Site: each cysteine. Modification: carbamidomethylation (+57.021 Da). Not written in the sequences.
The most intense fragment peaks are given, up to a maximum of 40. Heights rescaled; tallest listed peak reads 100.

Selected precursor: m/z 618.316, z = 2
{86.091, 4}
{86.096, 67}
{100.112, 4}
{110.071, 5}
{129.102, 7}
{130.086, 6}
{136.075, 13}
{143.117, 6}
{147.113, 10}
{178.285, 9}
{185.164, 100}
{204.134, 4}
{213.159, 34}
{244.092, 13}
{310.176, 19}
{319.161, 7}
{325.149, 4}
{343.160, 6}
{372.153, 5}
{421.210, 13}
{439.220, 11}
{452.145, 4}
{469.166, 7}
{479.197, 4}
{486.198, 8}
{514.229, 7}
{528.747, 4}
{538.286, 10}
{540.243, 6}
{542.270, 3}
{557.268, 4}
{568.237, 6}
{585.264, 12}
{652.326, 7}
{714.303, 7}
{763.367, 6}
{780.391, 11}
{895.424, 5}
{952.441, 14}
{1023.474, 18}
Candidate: IVAGDQNVEYK
Reliability: 0.99
PTMs: none
Formula: C54H86N14O19
Explained intensity: 77%
Protein's organism: Homo sapiens
Specificity: one end was not made by the enzyme
Annotation: y1 (147.11), y2 (310.18), y3 (439.22), y4 (538.29), y5 (652.33), y6 (780.39), y7 (895.42), y8 (952.44), y9 (1023.47), b2 (213.16), y1-H2O (129.10), y1-NH3 (130.09), y3-H2O (421.21), y6-NH3 (763.37), a2 (185.16), internal DQ (244.09), internal NVE-H2O (325.15), internal NVE (343.16), internal AGDQ (372.15), imm(L/I) (86.10), imm(Y) (136.08)

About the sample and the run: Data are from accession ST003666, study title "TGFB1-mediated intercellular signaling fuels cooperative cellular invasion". Origin (species): Homo sapiens. Sample details: material: conditioned medium; strain: leader subpopulation. Enzymatic digestion was performed using trypsin. Spectra from Thermo Orbitrap Fusion Lumos Tribrid, fragmentation method HCD.